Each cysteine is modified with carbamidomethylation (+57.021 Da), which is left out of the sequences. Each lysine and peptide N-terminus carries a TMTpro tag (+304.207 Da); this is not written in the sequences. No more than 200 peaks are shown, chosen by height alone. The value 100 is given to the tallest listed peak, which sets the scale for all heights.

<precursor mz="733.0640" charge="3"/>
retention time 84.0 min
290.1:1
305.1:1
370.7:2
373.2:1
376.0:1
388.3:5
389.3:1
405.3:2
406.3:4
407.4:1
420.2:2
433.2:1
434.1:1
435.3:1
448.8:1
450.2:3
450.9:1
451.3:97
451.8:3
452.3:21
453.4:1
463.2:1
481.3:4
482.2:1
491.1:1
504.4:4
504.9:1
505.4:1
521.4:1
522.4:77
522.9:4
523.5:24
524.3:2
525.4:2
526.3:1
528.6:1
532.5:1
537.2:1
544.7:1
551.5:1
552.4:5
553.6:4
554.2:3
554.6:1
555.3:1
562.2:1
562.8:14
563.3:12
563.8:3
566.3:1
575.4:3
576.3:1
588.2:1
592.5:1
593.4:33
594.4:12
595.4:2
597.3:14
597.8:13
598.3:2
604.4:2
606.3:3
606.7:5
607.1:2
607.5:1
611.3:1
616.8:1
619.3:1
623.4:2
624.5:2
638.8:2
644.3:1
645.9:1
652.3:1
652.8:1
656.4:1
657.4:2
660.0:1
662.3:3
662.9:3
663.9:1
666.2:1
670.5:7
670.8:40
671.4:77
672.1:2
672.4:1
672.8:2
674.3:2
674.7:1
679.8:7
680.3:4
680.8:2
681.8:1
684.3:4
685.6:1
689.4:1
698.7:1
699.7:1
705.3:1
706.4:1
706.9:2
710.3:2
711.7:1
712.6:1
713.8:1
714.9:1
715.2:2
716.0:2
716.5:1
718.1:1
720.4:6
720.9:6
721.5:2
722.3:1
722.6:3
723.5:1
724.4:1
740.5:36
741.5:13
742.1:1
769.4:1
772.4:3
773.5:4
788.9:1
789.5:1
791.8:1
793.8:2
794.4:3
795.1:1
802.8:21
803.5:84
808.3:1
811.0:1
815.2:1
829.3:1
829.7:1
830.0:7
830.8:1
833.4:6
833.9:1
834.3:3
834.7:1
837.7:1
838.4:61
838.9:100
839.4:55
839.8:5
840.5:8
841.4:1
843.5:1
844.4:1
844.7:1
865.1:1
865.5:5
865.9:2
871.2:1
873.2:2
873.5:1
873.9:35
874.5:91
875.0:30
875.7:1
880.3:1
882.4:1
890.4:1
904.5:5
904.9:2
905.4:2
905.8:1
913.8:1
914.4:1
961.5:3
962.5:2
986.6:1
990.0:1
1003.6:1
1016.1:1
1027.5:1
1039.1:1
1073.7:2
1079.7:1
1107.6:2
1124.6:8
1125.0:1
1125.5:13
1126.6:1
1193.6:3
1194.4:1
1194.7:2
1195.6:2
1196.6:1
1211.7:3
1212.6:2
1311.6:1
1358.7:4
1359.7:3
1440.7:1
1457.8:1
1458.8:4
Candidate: TGSGPEAGYSFVFAAK (confidence 99%)
Elemental formula: C89[13C]14H155N19[15N]4O29; Theoretical neutral mass: 2196.1712 Da; Precursor error: -0.5 ppm; Explained intensity: 43%; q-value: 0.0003; Measured neutral mass: 2196.170 Da; Residues the ladder does not order: G2-E6
Fragment matches:
m/z 406.3: b1
m/z 407.4: b1 iso1
m/z 451.3: y1
m/z 481.3: b8^2
m/z 504.4: y2-18
m/z 522.4: y2
m/z 562.8: b9^2
m/z 575.4: y3-18
m/z 576.3: y3-18 iso1
m/z 593.4: y3
m/z 594.4: y3 iso1
m/z 597.3: b10-18^2
m/z 606.3: b10^2
m/z 670.8: b11-18^2
m/z 679.8: b11^2
m/z 720.4: b12-18^2
m/z 740.5: y4
m/z 741.5: y4 iso1
m/z 802.8: b13^2
m/z 833.4: b6
m/z 838.9: b14^2
m/z 873.9: b15^2
m/z 904.5: b7
m/z 961.5: b8
m/z 1073.7: y7
m/z 1124.6: b9
m/z 1193.6: b10-18
m/z 1211.7: b10
m/z 1212.6: b10 iso1
m/z 1358.7: b11
m/z 1359.7: b11 iso1

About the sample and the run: Organism: Streptomyces formicae. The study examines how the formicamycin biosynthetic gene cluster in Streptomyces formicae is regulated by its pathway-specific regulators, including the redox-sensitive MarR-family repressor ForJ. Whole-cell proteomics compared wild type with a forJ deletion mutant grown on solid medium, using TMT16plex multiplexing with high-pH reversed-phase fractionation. Sample details: material: whole-cell biomass; medium: SFM agar; time: 5 days growth. Peptides were generated by digestion with trypsin. Mass spectrometer: Orbitrap Eclipse. Fragmentation method: CID. Low-resolution MS/MS; allow 0.5 m/z on fragment masses.